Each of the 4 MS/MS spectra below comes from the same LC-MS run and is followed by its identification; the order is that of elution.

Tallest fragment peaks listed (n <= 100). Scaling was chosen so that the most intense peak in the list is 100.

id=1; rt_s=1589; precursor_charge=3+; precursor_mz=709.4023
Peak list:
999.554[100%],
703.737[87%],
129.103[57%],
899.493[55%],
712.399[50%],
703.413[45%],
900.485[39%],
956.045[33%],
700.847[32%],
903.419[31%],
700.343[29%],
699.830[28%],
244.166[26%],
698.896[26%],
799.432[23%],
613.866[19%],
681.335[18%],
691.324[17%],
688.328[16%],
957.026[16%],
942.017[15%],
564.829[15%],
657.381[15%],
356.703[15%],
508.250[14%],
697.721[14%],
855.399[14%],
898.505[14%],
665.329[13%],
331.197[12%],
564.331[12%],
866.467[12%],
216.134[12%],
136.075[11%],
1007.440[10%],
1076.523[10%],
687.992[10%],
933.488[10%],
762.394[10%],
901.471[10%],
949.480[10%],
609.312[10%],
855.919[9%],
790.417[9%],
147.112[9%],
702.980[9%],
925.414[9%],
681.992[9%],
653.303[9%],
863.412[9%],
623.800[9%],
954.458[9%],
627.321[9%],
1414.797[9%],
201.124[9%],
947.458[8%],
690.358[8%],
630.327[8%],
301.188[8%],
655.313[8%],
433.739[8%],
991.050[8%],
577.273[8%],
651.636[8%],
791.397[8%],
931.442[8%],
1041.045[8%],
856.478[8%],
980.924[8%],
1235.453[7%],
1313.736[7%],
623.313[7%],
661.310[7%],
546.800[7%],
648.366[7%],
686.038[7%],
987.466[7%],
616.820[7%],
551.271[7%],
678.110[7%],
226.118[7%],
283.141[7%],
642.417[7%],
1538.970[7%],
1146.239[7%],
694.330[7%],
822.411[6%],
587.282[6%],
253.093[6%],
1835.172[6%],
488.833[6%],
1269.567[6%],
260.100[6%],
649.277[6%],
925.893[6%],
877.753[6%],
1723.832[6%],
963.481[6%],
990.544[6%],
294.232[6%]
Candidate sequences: {"KSISIQRVSQVSTPGAGVSPK": "99%"}
Modified residues: none
Chemical formula: C91H160N28O30
Theoretical neutral mass: 2125.1855 Da
Error: -0.2 ppm
Bond coverage: 10 of 20
Annotated peaks:
- y1-H2O, 129.10
- y1, 147.11
- int SI, 201.12
- b2, 216.13
- int PGA, 226.12
- y2, 244.17
- int PGAG, 283.14
- y3, 331.20
- y8 2+, 356.70
- b10 2+, 564.33
- b10 2+ M+1, 564.83
- b11 2+, 613.87
- b12-H2O 2+, 648.37
- b13-H2O 2+, 698.90
- y8, 712.40
- y16 2+, 799.43
- b18 2+, 898.51
- y18 2+, 899.49
- y10, 900.49
- b19 2+, 942.02
- y19 2+, 956.05
- b20 2+, 990.54
- y20-NH3 2+, 991.05
- y11, 999.55
- b12, 1313.74
- b13, 1414.80

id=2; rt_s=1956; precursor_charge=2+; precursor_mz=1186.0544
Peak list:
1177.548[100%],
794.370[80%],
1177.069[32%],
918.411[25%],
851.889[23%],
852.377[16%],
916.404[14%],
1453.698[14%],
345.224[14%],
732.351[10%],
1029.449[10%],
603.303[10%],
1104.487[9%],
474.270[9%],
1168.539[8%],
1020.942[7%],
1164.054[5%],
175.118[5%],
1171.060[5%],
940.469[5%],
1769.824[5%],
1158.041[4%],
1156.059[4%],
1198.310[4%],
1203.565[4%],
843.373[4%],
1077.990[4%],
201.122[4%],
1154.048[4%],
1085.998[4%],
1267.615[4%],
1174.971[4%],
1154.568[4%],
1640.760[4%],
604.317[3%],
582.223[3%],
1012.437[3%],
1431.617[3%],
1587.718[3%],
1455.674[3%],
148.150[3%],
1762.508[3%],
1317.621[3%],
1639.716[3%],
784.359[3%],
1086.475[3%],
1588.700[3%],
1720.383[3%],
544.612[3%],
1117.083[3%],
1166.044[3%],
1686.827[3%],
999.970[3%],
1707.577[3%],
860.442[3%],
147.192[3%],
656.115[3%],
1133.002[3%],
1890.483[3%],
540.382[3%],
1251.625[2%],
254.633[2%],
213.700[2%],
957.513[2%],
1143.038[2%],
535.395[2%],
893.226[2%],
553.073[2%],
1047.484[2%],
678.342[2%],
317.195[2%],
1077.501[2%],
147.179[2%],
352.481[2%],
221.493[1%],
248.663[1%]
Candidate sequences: {"SLLPEEDRNNVGEGEEEELGR": "99%"}
Modified residues: none
Chemical formula: C96H155N29O41
Theoretical neutral mass: 2370.0935 Da
Error: +0.3 ppm
Bond coverage: 14 of 20
Annotated peaks:
- y1, 175.12
- b2, 201.12
- y3, 345.22
- y4, 474.27
- y5, 603.30
- y6, 732.35
- b7, 784.36
- y14 2+, 794.37
- y7-H2O, 843.37
- y15 2+, 851.89
- y16 2+, 916.40
- y8, 918.41
- b8, 940.47
- y18-NH3 2+, 1020.94
- y18 2+, 1029.45
- y19-NH3 2+, 1077.50
- y19 2+, 1086.00
- y10-H2O, 1086.48
- y10, 1104.49
- b10, 1168.54
- prec-H2O 2+, 1177.07
- prec-NH3 2+, 1177.55
- y11, 1203.57
- b11, 1267.62
- y13, 1431.62
- b13, 1453.70
- y14, 1587.72

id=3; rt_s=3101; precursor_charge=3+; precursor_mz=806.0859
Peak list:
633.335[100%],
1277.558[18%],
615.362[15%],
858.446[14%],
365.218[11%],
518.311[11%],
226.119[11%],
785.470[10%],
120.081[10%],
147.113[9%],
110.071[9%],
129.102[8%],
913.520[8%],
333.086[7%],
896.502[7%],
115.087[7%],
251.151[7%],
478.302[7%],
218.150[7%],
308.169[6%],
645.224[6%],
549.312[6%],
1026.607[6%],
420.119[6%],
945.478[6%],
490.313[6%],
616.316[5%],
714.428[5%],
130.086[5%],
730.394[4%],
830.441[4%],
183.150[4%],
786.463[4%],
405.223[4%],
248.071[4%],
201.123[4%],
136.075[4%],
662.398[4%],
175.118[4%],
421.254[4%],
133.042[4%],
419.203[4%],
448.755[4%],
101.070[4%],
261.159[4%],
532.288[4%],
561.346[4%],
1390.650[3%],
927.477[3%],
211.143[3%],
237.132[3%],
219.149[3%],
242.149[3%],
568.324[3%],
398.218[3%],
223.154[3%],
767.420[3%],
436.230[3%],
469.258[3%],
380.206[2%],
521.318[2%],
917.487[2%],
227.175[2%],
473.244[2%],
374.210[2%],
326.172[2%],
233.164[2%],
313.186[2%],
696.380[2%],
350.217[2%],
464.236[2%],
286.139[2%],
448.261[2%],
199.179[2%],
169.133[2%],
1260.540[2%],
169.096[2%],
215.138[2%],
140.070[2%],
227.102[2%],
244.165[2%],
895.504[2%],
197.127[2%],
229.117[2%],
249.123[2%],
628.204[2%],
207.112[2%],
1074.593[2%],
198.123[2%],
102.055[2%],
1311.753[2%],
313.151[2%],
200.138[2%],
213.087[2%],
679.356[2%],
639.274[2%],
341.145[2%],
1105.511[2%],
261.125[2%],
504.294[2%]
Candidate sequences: {"RTFLDPQSC[Carbamidomethyl]GDLLQAVHLFAK": "99%"}
Modified residues: carbamidomethylation on C9
Chemical formula: C108H170N30O31S
Theoretical neutral mass: 2415.2369 Da
Error: -0.4 ppm
Bond coverage: 17 of 20
Annotated peaks:
- imm Q, 101.07
- imm H, 110.07
- imm F, 120.08
- y1-H2O, 129.10
- y1-NH3, 130.09
- imm C(cam), 133.04
- y1, 147.11
- int PQ-CO, 198.12
- int LL-CO, 199.18
- y2-H2O, 200.14
- y2-NH3, 201.12
- int DP, 213.09
- y2, 218.15
- int HL-CO, 223.15
- int PQ, 226.12
- int LL, 227.18
- int LD, 229.12
- int FL-CO, 233.16
- int VH, 237.13
- int LQ, 242.15
- int SC[Carbamidomethyl], 248.07
- int TF, 249.12
- int HL, 251.15
- int FL, 261.16
- int GDL, 286.14
- b5-H2O 2+, 308.17
- int PQS, 313.15
- int LQA, 313.19
- int LDP, 326.17
- int C[Carbamidomethyl]GD, 333.09
- int DPQ, 341.15
- int VHL, 350.22
- y3, 365.22
- int HLF, 398.22
- b3, 405.22
- int SC[Carbamidomethyl]GD, 420.12
- int AVHL, 421.25
- int QAVH, 436.23
- y8-NH3 2+, 448.76
- b8-H2O 2+, 464.24
- int HLFA, 469.26
- b8 2+, 473.24
- y4, 478.30
- a4, 490.31
- b4, 518.31
- y5, 615.36
- b5-NH3, 616.32
- b5, 633.34
- b11 2+, 639.27
- y6, 714.43
- b6, 730.39
- y7, 785.47
- b7, 858.45
- y8-NH3, 896.50
- y8, 913.52
- a8, 917.49
- b8-H2O, 927.48
- b8, 945.48
- y9, 1026.61
- b9, 1105.51
- b11-NH3, 1260.54
- b11, 1277.56
- y12, 1311.75
- b12, 1390.65

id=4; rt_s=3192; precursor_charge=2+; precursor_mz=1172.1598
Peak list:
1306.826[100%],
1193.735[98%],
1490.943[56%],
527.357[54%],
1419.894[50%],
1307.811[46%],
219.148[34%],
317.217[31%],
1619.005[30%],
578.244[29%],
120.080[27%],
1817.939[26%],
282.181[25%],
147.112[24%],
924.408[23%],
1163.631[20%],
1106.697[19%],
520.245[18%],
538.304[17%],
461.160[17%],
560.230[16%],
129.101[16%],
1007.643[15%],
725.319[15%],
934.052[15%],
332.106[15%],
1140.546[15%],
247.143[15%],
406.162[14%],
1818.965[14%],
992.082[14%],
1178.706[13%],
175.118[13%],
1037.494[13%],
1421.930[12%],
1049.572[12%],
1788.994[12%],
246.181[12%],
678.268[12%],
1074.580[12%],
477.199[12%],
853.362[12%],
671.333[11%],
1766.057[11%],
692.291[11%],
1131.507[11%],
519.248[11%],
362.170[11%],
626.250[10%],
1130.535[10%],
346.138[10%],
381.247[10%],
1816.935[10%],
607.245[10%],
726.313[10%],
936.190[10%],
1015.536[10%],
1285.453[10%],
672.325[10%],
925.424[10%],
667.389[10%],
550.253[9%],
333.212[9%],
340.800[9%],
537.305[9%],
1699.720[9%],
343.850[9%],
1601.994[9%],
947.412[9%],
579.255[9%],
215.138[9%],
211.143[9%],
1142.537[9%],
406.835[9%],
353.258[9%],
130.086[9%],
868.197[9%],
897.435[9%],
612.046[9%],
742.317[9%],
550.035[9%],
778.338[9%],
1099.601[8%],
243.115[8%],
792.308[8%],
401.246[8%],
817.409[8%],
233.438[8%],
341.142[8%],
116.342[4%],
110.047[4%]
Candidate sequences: {"FVDDTFQAILSVNRPIPIAVK": "99%"}
Modified residues: none
Chemical formula: C109H175N27O30
Theoretical neutral mass: 2342.2998 Da
Error: +2.2 ppm
Bond coverage: 15 of 20
Annotated peaks:
- imm F, 120.08
- y1-H2O, 129.10
- y1-NH3, 130.09
- y1, 147.11
- int PI, 211.14
- a2, 219.15
- y2, 246.18
- b2, 247.14
- int PIA, 282.18
- y3, 317.22
- int DDT, 332.11
- b3, 362.17
- int PIAV, 381.25
- b4, 477.20
- y5, 527.36
- a5, 550.25
- b5-H2O, 560.23
- b5, 578.24
- b6, 725.32
- b7, 853.36
- b8, 924.41
- y17 2+, 934.05
- y9, 1007.64
- b9, 1037.49
- b19 2+, 1049.57
- y10, 1106.70
- prec-NH3 2+, 1163.63
- y11, 1193.74
- y12, 1306.83
- y13, 1419.89
- y14, 1490.94
- y15-NH3, 1601.99
- y15, 1619.01
- y16, 1766.06
- b16, 1816.94

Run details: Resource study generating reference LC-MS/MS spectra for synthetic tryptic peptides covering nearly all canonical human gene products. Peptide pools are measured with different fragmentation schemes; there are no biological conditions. The sample: run type: standard. How were the ions fragmented? By HCD. The sample consists of synthetic peptides.